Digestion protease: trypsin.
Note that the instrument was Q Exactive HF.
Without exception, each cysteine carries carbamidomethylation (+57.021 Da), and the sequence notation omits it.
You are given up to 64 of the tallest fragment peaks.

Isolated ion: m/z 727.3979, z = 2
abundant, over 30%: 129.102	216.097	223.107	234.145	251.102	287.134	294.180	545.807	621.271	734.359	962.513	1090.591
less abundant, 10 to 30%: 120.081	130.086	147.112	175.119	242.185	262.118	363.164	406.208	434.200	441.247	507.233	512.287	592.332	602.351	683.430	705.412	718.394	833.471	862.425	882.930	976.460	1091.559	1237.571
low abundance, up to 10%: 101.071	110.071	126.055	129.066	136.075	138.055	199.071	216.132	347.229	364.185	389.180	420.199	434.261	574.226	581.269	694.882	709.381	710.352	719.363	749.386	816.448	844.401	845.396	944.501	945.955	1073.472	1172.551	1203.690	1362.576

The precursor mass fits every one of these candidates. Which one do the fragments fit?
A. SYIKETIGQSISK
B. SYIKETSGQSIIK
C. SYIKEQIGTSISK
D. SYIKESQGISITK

The answer is C, SYIKEQIGTSISK. In terms of matched b and y ions, the counts are 12 for A, 9 for B, 14 for C and 9 for D.

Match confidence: confident
Identified fragments: 147.112 is y1, 234.145 is y2, 347.229 is y3, 434.261 is y4, 592.332 is y6, 705.412 is y7, 833.471 is y8, 962.513 is y9, 545.807 is y10^2, 1203.690 is y11, 602.351 is y11^2, 251.102 is b2, 364.185 is b3, 749.386 is b6, 129.102 is y1-18, 130.086 is y1-17, 216.132 is y2-18, 816.448 is y8-17, 944.501 is y9-18, 223.107 is a2, 718.394 is prec-18^2, 101.071 is imm. Q, 136.075 is imm. Y
Probable co-eluting peptide: TNFNNQINSNMR (2+, m/z 726.83): 175.119 is y1, 216.097 is b2, 363.164 is b3, 420.199 is y3, 507.233 is y4, 621.271 is y5, 734.359 is y6, 976.460 is y8, 1237.571 is y10